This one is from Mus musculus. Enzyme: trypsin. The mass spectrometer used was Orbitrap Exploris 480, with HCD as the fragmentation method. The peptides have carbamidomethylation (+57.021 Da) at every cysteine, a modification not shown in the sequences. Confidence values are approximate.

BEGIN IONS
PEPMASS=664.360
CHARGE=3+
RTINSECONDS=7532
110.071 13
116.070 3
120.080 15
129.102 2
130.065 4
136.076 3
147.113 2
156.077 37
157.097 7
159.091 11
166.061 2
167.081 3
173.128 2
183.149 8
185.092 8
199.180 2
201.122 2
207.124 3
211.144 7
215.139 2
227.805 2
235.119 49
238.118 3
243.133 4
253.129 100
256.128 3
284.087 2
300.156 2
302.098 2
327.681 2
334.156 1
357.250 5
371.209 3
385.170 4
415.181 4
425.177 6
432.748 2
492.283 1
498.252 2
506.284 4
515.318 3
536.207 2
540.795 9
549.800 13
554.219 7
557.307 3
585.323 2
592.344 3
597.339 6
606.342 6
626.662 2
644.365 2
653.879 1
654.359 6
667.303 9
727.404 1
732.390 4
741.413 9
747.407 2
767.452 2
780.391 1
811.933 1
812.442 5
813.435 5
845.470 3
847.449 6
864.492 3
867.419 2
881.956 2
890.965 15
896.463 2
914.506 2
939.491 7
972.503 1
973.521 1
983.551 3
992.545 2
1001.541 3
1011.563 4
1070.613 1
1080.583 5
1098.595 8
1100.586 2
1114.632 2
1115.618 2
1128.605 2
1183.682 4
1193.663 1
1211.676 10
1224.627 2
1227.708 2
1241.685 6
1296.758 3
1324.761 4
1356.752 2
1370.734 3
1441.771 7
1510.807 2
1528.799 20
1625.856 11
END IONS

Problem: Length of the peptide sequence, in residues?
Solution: Residue count: 18.

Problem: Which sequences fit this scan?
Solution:
1. IPSAELRPLFSILEGDPH	0.95

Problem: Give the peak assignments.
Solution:
253.129 → y2
235.119 → y2-H2O
156.077 → y1
120.080 → imm(F)
890.965 → y16++
110.071 → imm(H)
1211.676 → b11
667.303 → y6
183.149 → a2
185.092 → int(PS)
211.144 → b2
554.219 → y5
939.491 → y17++
157.097 → int(PS-CO)
425.177 → y4
606.342 → b11++
847.449 → y15++
654.359 → int(PSAELR)
597.339 → b11-H2O++
415.181 → int(LEGD)
1183.682 → a11
243.133 → int(EL)
1324.761 → b12
385.170 → int(PSAE)
238.118 → int(PSA-H2O)
864.492 → b8
256.128 → int(PSA)
1296.758 → a12
167.081 → int(PS-H2O)
867.419 → y8
747.407 → y13++
432.748 → b8++
881.956 → y16-H2O++
498.252 → b5
201.122 → int(SI)
626.662 → y17+++
215.139 → int(EL-CO)
536.207 → y5-H2O
173.128 → int(SI-CO)
284.087 → int(EGD-H2O)
302.098 → int(EGD)
1224.627 → y11
300.156 → int(LEG)
1193.663 → b11-H2O
334.156 → y6++
780.391 → y7
811.933 → y14++
653.879 → b12-H2O++